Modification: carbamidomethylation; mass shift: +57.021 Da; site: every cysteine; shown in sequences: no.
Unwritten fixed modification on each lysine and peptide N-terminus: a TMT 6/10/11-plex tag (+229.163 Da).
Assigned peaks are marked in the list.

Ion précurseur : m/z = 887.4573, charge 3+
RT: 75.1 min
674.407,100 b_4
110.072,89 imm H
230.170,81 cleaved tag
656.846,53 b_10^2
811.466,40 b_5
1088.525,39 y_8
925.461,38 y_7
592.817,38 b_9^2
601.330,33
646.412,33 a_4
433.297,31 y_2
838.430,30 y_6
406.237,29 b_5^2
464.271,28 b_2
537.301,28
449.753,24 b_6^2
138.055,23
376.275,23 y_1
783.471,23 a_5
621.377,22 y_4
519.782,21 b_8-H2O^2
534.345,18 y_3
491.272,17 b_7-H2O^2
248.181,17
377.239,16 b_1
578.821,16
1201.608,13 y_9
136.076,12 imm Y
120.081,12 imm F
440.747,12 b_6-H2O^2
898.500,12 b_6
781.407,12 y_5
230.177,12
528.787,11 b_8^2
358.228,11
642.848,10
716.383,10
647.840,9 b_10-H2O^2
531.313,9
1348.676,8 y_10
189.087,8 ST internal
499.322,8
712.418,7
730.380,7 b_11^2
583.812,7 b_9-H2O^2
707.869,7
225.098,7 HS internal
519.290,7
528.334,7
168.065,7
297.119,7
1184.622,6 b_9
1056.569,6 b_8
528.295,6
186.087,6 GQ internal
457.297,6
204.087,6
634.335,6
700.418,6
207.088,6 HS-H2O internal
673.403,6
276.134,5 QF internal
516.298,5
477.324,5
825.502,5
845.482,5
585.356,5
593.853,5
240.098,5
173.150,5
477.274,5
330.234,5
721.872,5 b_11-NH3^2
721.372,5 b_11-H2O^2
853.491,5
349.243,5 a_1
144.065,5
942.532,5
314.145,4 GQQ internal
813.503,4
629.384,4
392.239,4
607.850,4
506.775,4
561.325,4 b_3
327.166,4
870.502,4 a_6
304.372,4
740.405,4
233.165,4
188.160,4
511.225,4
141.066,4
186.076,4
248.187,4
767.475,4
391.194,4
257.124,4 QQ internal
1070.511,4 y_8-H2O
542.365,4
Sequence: FSPIHSTGQQFIYSGCSTGK, probability 99%
Calculated mass: 2659.3470 Da
Mass error: +1.1 ppm
Matched intensity: 72%
Cleavages seen: 18 of 19
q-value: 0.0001
Species: Homo sapiens
Neutral mass: 2659.350 Da

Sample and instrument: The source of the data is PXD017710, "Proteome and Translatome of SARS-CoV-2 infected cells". Sample source (organism): Homo sapiens. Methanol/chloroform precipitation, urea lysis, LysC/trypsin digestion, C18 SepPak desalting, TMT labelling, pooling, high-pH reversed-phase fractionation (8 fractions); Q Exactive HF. Sample details: run type: fraction series; material: cells; fraction: 8. The sample was digested using trypsin. Instrument: Q Exactive HF, HCD.